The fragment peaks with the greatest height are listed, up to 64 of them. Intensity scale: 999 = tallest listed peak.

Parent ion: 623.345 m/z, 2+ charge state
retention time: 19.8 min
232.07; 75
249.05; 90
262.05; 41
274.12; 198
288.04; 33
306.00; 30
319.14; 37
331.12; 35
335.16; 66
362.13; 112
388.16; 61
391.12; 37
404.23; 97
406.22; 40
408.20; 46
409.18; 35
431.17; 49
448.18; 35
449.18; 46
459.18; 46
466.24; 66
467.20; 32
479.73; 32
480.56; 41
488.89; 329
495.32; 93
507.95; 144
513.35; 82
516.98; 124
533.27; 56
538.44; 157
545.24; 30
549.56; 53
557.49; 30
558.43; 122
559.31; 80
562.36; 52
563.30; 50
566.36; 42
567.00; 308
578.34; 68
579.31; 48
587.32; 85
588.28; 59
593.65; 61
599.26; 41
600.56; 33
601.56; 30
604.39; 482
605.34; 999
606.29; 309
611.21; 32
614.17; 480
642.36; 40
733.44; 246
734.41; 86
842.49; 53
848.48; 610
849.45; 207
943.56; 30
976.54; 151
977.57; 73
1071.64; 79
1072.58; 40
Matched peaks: 848.48: y7, 604.39: y5, 614.17: precursor-H2O(2+), 488.89: y8(2+), 567.00: y10(2+), 733.44: y6, 849.45: y7 13C, 538.44: y9(2+), 976.54: y8, 404.23: y3, 495.32: b5-H2O, 734.41: y6 13C, 587.32: y5-NH3, 513.35: b5, 1071.64: b10, 977.57: y8 13C, 533.27: y4, 842.49: b8, 642.36: b6, 1072.58: b10 13C, 943.56: b9
First choice: IGVKDEAETKR
Reliability: confident
Calculated monoisotopic mass: 1244.6725 Da
Taxon: Thermaerobacillus caldiproteolyticus

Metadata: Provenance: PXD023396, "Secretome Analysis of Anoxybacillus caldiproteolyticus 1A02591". Derived from Thermaerobacillus caldiproteolyticus. Sample details: strain: 1A02591; material: culture supernatant (secretome); medium: casein medium (0.3% casein, 0.2% yeast extract, artificial seawater, pH 7.5); time: 12 h growth at 55°C; extract: TCA/acetone precipitated proteins, trypsin digest; genome: JAEILW000000000. Cleaved with trypsin. Note that the data were acquired on LTQ Orbitrap Elite with CID fragmentation. Fragments were measured at unit resolution, so match them within 0.5 m/z.